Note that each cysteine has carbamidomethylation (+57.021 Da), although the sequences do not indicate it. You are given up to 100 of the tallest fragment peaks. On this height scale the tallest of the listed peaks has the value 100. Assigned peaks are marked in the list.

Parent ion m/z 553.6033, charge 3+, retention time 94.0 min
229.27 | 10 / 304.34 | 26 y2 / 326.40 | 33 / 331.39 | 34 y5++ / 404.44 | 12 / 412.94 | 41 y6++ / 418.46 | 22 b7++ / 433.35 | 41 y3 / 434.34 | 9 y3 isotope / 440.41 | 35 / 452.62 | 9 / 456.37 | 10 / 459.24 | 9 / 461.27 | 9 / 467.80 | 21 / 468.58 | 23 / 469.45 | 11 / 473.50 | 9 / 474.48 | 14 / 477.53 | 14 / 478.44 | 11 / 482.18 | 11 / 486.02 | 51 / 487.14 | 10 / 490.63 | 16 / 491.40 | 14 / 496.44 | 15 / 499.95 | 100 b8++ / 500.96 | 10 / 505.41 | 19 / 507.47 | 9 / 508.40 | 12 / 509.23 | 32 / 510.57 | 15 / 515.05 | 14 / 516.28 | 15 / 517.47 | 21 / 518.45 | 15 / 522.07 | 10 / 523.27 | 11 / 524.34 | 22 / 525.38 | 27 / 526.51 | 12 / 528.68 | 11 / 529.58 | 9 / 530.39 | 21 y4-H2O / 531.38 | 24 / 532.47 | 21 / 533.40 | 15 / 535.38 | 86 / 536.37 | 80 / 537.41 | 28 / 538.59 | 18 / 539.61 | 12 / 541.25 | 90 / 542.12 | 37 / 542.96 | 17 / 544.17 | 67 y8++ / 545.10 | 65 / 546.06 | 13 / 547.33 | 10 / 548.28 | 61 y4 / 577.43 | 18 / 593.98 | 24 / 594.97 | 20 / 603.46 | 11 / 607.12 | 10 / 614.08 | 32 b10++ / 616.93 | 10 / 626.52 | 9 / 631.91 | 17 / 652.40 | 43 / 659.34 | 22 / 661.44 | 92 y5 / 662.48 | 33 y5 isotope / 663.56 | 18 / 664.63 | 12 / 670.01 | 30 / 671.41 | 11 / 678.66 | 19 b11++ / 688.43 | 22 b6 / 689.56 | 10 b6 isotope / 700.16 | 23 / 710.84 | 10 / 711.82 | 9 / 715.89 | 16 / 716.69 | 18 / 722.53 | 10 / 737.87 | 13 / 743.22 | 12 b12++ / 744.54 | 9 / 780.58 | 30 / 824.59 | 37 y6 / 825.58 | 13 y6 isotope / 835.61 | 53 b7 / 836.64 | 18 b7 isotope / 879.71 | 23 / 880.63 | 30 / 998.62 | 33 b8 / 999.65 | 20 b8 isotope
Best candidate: KTSLE[Methyl]DFYLDEER
Certainty: 0.30
Lower-ranked matches: KTSLED[Methyl]FYLDEER, probability 0.30; K[Methyl]TSLEDFYLDEER, probability 0.25

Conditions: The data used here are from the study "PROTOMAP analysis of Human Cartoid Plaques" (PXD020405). The sample was taken from Homo sapiens. Recorded for this sample: material: carotid atherosclerotic plaque tissue; clinical group: carotid atherosclerosis; method: SDS-PAGE in-gel tryptic digest, label-free LC-MS/MS; fraction: gel band 11. Enzyme: trypsin. Fragmented using CID. The fragment scans are low resolution (about ±0.5 m/z).